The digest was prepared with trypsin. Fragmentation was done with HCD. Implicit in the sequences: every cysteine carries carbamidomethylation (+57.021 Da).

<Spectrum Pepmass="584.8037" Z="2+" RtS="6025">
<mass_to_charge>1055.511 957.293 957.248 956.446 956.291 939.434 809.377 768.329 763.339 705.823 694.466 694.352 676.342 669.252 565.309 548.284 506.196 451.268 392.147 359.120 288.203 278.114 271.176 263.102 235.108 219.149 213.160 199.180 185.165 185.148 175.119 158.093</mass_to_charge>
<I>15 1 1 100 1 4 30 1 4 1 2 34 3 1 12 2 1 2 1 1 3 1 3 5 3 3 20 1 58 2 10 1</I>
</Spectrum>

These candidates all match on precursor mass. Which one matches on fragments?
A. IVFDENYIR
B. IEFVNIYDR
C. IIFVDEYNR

A, namely IVFDENYIR.

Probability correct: 99%
What each peak is:
* 175.119 = y1
* 288.203 = y2
* 451.268 = y3
* 565.309 = y4
* 694.352 = y5
* 809.377 = y6
* 956.446 = y7
* 1055.511 = y8
* 213.160 = b2
* 158.093 = y1-NH3
* 271.176 = y2-NH3
* 548.284 = y4-NH3
* 676.342 = y5-H2O
* 185.165 = a2
* 235.108 = int FD-CO
* 263.102 = int FD
* 278.114 = int NY
* 359.120 = int DEN
* 392.147 = int FDE